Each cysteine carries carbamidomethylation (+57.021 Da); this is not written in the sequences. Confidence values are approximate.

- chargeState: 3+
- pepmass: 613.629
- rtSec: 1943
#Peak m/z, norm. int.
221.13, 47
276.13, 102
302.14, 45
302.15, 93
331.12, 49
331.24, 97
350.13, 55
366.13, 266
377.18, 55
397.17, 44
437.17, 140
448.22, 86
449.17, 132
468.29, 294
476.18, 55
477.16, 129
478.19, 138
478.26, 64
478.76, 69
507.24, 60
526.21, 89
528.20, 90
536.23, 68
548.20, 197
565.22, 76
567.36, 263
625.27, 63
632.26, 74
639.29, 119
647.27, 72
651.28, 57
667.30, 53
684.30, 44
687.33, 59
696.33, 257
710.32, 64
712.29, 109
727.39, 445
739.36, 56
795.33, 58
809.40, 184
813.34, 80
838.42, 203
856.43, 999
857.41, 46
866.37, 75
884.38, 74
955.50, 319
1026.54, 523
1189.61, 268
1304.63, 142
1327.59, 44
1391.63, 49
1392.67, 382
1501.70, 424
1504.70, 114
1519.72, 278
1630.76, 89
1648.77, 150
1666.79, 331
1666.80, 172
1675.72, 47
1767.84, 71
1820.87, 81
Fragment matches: FQ internal = 276.13, b3-H2O = 302.15, y3 = 331.24, DYA internal = 350.13, SDY internal = 366.13, TFQ internal = 377.18, CVH internal = 397.17, SDYA internal = 437.17, b4 = 448.22, y4 = 468.29, FQSD internal = 478.19, y8^2 = 478.26, y8^2 iso1 = 478.76, ECVH internal = 526.21, y5 = 567.36, b6-H2O = 632.26, y12-H2O^2 = 687.33, y12^2 = 696.33, y6 = 727.39, b7-H2O = 795.33, b7 = 813.34, y7-H2O = 838.42, y7 = 856.43, b8-H2O = 866.37, b8 = 884.38, y8 = 955.50, y9 = 1026.54, y10 = 1189.61, y11 = 1304.63, y13-H2O = 1501.70, y13 = 1519.72, y14-H2O = 1648.77, y14 = 1666.79, y15 = 1767.84
Rank 1: ATFQSDYAVECVHIAK
Probability correct: 0.99
Modified residues: only the fixed ones
Matched intensity: 71%
Backbone bonds with an ion: 13 of 15
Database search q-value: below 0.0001
From protein: Aerobic-type carbon monoxide dehydrogenase, large subunit CoxL (CCNA_00021, A0A0H3C4A2)
Residues the ladder does not order: I14-K16

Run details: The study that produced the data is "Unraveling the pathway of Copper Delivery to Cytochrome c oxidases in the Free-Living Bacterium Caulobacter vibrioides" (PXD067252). Taxon: Caulobacter vibrioides NA1000. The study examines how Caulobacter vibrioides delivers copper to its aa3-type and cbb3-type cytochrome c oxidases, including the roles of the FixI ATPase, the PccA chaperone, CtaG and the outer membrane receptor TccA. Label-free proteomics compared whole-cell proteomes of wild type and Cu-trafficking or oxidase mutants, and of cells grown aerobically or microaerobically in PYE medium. Recorded for this sample: strain: NA1000; material: whole cells. Protease: trypsin. Spectra from timsTOF Pro.